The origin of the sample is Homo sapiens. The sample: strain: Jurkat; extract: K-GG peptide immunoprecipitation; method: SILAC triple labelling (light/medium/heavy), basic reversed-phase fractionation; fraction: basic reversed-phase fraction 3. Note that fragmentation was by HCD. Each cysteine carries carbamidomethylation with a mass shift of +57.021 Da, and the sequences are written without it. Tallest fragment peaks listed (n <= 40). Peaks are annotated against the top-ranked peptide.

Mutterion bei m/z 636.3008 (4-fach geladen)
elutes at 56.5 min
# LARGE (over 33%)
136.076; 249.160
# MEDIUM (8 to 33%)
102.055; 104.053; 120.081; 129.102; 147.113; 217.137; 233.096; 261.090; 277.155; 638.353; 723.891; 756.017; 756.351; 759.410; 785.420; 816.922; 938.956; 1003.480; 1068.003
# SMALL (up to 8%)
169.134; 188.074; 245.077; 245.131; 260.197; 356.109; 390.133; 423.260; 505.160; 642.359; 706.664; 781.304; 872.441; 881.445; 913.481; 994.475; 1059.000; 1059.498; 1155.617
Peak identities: 1155.617 y9+, 642.359 y10++ +K, 723.891 y11++ +Y, 759.410 y12++ +A, 816.922 y13++ +D, 881.445 y14++ +E, 938.956 y15++ +D, 1003.480 y16++ +E, 1068.003 y17++ +E, 756.017 y18+++ +M, 277.155 b2+ +YL, 781.304 b6+, 872.441 y14-H2O++, 994.475 y16-H2O++, 1059.000 y17-H2O++, 249.160 a2+, 217.137 int(LM-CO), 233.096 int(ME-CO), 245.077 int(ED), 245.131 int(LM), 261.090 int(ME), 390.133 int(MEE), 505.160 int(MEED), 102.055 immonium E, 104.053 immonium M, 120.081 immonium F, 136.076 immonium Y, 756.351 y18+++ iso1, 1059.498 y17-H2O++ iso1
Putative peptide: YLMEEDEDAYKKQFSQYIKN
Match probability: 0.99
Modifications: none | Error: +0.3 ppm | Share of listed intensity explained: 87% | Backbone bonds with an ion: 10 of 19 | Protein's organism: Homo sapiens | Measured neutral mass: 2541.174 Da | Order taken from the database: Y1-L2, K12-N20